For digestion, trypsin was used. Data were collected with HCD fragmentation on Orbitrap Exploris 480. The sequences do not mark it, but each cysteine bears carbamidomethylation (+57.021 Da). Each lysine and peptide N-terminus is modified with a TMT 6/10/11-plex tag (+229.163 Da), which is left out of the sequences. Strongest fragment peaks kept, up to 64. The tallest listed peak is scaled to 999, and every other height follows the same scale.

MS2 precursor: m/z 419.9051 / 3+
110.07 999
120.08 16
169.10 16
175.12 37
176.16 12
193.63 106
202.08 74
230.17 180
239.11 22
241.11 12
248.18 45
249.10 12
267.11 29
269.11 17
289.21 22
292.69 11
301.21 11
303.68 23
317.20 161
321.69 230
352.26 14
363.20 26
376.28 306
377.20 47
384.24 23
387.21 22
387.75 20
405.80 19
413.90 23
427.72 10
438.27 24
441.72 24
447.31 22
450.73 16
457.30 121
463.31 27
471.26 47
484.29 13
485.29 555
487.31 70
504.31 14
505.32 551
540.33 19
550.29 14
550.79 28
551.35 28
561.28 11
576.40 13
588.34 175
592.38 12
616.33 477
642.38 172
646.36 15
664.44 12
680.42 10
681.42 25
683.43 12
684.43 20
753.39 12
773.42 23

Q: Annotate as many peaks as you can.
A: 110.07 = imm(H); 169.10 = int(PA); 230.17 = tag ion; 239.11 = int(HE-CO); 241.11 = int(MH-CO); 249.10 = int(HE-H2O); 267.11 = int(HE); 269.11 = int(MH); 289.21 = a(1); 317.20 = b(1); 321.69 = y(3)++; 376.28 = y(1); 377.20 = b(5)++; 387.21 = y(4)++; 413.90 = p-H2O+++; 441.72 = b(6)++; 457.30 = a(3); 471.26 = y(6)++; 485.29 = b(3); 487.31 = y(2)-H2O; 505.32 = y(2); 588.34 = a(4); 616.33 = b(4); 642.38 = y(3); 753.39 = b(5); 773.42 = y(4)

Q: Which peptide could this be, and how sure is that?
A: SPAMHEK, 95%

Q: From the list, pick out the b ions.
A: b1, b3, b4, b5 and b6.